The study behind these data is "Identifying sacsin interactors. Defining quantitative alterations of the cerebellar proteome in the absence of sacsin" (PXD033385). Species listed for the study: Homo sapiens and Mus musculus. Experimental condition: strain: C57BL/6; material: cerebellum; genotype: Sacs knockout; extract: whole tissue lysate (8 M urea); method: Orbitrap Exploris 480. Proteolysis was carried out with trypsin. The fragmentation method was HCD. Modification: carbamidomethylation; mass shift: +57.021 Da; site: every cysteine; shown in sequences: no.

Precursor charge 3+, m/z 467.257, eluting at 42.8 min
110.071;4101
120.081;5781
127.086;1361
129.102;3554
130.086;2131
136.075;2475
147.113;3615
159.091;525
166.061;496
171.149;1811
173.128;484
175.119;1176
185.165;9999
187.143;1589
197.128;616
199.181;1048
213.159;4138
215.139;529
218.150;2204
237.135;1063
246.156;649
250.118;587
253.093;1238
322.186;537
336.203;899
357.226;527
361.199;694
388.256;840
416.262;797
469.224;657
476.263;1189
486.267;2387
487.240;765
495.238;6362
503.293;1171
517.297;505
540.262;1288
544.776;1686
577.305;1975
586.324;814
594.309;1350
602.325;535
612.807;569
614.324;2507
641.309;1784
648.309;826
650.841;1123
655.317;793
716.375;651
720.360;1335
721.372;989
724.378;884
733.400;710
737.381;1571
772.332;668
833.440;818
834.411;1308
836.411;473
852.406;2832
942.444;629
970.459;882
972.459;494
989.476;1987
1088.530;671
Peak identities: nothing assigned
First choice: no peptide assigned